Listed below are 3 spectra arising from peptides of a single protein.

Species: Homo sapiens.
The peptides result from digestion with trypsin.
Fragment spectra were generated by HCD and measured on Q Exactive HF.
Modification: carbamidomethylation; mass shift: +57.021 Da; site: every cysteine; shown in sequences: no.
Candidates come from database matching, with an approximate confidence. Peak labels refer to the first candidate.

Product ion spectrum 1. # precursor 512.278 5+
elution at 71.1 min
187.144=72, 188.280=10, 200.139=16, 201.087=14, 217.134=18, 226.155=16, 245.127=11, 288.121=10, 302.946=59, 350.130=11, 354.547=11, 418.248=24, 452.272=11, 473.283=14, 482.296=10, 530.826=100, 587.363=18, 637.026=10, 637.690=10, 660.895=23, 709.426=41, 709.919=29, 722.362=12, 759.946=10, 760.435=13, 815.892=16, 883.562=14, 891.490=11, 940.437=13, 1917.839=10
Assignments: 201.087 -> b2; 217.134 -> int(PF-CO); 226.155 -> int(PK); 245.127 -> int(PF); 288.121 -> b3; 350.130 -> int(SDF); 418.248 -> y6²⁺; 473.283 -> y11³⁺; 482.296 -> y7²⁺; 530.826 -> y8²⁺; 587.363 -> y9²⁺; 637.026 -> y15³⁺; 660.895 -> y10²⁺; 709.426 -> y11²⁺; 759.946 -> y12²⁺
Ranked matches:
- AESDFVKFDTPFLPKPLFFRR: confident

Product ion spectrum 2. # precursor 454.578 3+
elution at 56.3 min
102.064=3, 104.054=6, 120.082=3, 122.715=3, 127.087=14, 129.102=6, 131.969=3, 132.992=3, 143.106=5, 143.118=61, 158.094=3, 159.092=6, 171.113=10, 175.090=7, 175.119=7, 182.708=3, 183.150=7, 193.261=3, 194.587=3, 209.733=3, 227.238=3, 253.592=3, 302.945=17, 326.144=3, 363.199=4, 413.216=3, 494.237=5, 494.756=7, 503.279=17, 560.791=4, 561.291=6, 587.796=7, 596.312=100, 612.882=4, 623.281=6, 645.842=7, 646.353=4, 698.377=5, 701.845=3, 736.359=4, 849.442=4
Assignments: 104.054 -> imm M; 143.118 -> a2; 158.094 -> y1-NH3; 171.113 -> b2; 175.119 -> y1; 363.199 -> y3; 494.237 -> y4; 503.279 -> y8²⁺; 560.791 -> y9²⁺; 587.796 -> y10-NH3²⁺; 596.312 -> y10²⁺; 623.281 -> y5; 645.842 -> y11²⁺; 736.359 -> y6; 849.442 -> y7
Ranked matches:
- AVADRLLEMTSR: confident

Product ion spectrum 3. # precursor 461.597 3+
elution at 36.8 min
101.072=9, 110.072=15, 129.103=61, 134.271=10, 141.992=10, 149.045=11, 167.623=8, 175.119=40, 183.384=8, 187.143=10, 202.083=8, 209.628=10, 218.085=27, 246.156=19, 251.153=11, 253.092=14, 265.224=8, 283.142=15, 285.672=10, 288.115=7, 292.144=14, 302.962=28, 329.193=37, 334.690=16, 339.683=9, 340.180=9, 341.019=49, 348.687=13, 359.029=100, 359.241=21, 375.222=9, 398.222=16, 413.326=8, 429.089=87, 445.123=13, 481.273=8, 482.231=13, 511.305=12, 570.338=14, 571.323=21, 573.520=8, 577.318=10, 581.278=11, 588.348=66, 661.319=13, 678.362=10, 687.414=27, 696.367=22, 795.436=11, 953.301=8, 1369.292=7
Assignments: 101.072 -> imm Q; 110.072 -> imm H; 175.119 -> y1; 246.156 -> y2; 283.142 -> b5-H2O²⁺; 285.672 -> y5-H2O²⁺; 292.144 -> b5²⁺; 339.683 -> b6-H2O²⁺; 348.687 -> b6²⁺; 359.241 -> y3; 398.222 -> b7²⁺; 482.231 -> b4; 570.338 -> y5-H2O; 571.323 -> y5-NH3; 577.318 -> y10²⁺; 588.348 -> y5; 678.362 -> b6-H2O; 687.414 -> y6; 696.367 -> b6; 795.436 -> b7
Ranked matches:
- TKDHTLVQTIAR: confident

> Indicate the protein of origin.
Ribosomal RNA processing protein 1 homolog B (RRP1B, Q14684).

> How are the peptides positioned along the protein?
TKDHTLVQTIAR (203-214), AVADRLLEMTSR (302-313), AESDFVKFDTPFLPKPLFFRR (638-658).

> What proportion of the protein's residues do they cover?
Out of 758 residues, 45; that is 6%.